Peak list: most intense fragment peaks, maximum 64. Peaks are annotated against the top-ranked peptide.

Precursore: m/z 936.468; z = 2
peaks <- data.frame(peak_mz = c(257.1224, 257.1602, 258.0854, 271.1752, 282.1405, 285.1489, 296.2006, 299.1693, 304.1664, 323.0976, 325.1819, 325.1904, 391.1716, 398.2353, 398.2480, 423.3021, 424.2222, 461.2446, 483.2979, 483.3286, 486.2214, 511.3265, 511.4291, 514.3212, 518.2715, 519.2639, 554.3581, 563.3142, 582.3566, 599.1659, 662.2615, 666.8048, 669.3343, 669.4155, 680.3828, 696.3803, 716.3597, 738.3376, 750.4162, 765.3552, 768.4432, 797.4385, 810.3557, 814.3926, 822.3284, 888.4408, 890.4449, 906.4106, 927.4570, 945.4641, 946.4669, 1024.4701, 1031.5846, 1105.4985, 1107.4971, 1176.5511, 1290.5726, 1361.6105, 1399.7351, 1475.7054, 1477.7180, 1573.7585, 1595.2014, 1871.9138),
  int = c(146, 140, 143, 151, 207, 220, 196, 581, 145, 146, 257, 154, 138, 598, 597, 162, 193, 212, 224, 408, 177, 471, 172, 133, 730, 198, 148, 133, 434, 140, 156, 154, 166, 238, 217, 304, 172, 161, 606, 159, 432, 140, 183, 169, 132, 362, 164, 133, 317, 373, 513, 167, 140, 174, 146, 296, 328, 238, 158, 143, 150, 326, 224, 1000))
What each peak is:
257.12  int(ANA)
271.18  a4
299.17  b4
398.24  b5
461.24  y3
483.33  a6
511.33  b6
518.27  y4
582.36  b7
750.42  b9-NH3
888.44  y7
927.46  b10
945.46  y8
1105.50  y9
1176.55  y10
1290.57  y11
1361.61  y12
1573.76  y14
1871.91  parent
First choice: AGGIVLANAC(cam)GPC(cam)IGQWK
Confidence: 99%
PTMs: carbamidomethylation on C10 and carbamidomethylation on C13
Matched intensity: 47%
Protein: Aconitate hydratase, mitochondrial (SPAC24C9.06c, O13966)
Location: 446-463
Species: Schizosaccharomyces pombe
Measured neutral mass: 1870.921 Da
Residues whose order the peaks leave open: A1-I4, P12-I14, Q16-K18

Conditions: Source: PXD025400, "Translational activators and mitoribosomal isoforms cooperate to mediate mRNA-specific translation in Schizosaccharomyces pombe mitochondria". Taxon: Schizosaccharomyces pombe 927. Sample details: material: mitochondria; extract: anti-cMyc immunoprecipitate. The digest was prepared with trypsin. Mass spectrometer: timsTOF Pro.